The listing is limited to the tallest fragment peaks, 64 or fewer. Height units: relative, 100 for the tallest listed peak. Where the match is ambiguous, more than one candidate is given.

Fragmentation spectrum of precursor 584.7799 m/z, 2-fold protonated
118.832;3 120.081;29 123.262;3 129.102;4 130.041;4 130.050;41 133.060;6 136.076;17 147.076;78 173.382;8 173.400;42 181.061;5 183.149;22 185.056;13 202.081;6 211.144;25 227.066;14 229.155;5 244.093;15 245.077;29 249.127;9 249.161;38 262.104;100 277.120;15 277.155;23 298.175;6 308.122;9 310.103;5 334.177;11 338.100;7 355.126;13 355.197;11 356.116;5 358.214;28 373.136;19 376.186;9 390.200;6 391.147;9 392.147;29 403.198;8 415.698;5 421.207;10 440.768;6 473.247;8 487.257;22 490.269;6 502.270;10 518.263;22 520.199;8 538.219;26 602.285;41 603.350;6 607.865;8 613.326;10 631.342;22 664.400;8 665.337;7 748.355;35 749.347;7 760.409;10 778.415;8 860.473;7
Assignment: IYGSPLFEDQ
How sure: 99%
Modifications: none
Elemental formula: C54H77N11O18
Theoretical neutral mass: 1167.5448 Da
Precursor mass error: +0.4 ppm
Backbone bonds with an ion: 8 of 9
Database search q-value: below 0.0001
Precursor neutral mass: 1167.545 Da
Specificity: one end was not made by the enzyme
Stretches of unproven order: I1-Y2
Identified fragments: immonium F at 120.081 | y1-NH3 at 130.050 | immonium Y at 136.076 | y1 at 147.076 | PL-CO internal at 183.149 | PL internal at 211.144 | y2-H2O at 244.093 | y2-NH3 at 245.077 | a2 at 249.161 | y2 at 262.104 | FE internal at 277.120 | b2 at 277.155 | SPL internal at 298.175 | YGS internal at 308.122 | b3 at 334.177 | GSPL internal at 355.197 | PLF internal at 358.214 | y3-H2O at 373.136 | LFE internal at 390.200 | y3 at 391.147 | FED internal at 392.147 | b4-H2O at 403.198 | b4 at 421.207 | PLFE internal at 487.257 | a5 at 490.269 | b5 at 518.263 | y4-H2O at 520.199 | y4 at 538.219 | PLFED internal at 602.285 | a6 at 603.350 | b6 at 631.342 | y6 at 748.355 | b7-H2O at 760.409 | b7 at 778.415

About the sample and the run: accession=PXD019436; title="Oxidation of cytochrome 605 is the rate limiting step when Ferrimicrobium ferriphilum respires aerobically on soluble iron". The sample derives from Ferrimicrobium acidiphilum DSM 19497. Conditions of this sample: run type: fraction series; strain: DSM 19497; material: cells; fraction: basic reverse phase fraction 09. The enzyme used for digestion was trypsin. These are HCD spectra acquired on Orbitrap Fusion.